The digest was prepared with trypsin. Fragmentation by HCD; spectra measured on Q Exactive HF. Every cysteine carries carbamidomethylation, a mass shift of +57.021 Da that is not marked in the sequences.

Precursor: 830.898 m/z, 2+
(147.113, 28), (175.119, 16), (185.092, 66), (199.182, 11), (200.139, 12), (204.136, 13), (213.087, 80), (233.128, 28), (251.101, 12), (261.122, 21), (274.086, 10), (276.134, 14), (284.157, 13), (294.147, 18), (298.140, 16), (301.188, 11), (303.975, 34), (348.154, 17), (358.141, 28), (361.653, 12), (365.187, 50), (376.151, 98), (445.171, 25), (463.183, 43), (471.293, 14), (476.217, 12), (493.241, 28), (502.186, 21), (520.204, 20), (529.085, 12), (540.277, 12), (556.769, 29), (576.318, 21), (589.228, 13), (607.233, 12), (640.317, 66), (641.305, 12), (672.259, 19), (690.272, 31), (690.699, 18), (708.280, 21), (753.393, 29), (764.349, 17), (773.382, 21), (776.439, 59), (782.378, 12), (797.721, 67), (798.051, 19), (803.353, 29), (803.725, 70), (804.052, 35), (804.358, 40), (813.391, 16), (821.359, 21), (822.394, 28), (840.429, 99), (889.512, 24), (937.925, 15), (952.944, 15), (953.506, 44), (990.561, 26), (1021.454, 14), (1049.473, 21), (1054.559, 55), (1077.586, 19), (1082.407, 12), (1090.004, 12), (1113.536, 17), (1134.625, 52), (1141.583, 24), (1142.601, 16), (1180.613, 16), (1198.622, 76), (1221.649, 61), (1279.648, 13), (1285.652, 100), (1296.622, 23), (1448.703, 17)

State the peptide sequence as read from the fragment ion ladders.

The precursor has m/z 830.898 and charge 2+, which gives a neutral mass of 1659.781 Da.

y series, read from the C-terminus, starting from water plus a proton (19.018):
y1 147.113: +128.095 = K
y2 294.147: +147.034 = M(+15.99)
y3 365.187: +71.040 = A
y4 493.241: +128.054 = Q
y5 640.317: +147.076 = F
y6 753.393: +113.076 = L/I
y7 840.429: +87.036 = S
y8 953.506: +113.077 = L/I
y9 1054.559: +101.053 = T
y10 1141.583: +87.024 = S
y11 1198.622: +57.039 = G
y12 1285.652: +87.030 = S
y13 1448.703: +163.051 = Y
From the final y ion to the full peptide (MH+): 212.09 = maybe D + P; order not shown

b series | from N-terminus | start H+ (1.007):
b2 213.087: +212.080 = maybe D + P; order not shown
b3 376.151: +163.064 = Y
b4 463.183: +87.032 = S
b5 520.204: +57.021 = G
b6 607.233: +87.029 = S
b7 708.280: +101.047 = T
b8 821.359: +113.079 = L/I
b? 1296.622: +475.263 = an unassigned stretch
Whole peptide (MH+, less water) minus the last b ion: 346.16 = an unassigned stretch

What the steps support is [212.080]YSGSTLSLFQAM(+15.99)K; they leave the rest open. L stands for leucine or isoleucine, which have the same mass.

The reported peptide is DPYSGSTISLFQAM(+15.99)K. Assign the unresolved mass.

The gap of 212.080 is DP, calculated 212.080.
Its calculated mass is 1659.781 Da, and the precursor gives 1659.781.

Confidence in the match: confident, 99%
Peaks accounted for: y1 (147.113), a2 (185.092), b2 (213.087), int. PY-CO (233.128), int. YS (251.101), int. PY (261.122), int. FQ (276.134), y2 (294.147), y3-CH4SO (301.188), a3 (348.154), b3-H2O (358.141), y3 (365.187), b3 (376.151), b4-H2O (445.171), b4 (463.183), y4-NH3 (476.217), y4 (493.241), b5-H2O (502.186), b5 (520.204), y5-CH4SO (576.318), b6-H2O (589.228), b6 (607.233), y5 (640.317), b7-H2O (690.272), b7 (708.280), y6 (753.393), y14²⁺ (773.382), b8-H2O (803.353), b8 (821.359), precursor-NH3²⁺ (822.394), y7 (840.429), y8-CH4SO (889.512), y8 (953.506), y9-CH4SO (990.561), y9 (1054.559), y10-CH4SO (1077.586), y10 (1141.583), y11-H2O (1180.613), y11 (1198.622), y12-CH4SO (1221.649), y12 (1285.652), b12 (1296.622), y13 (1448.703)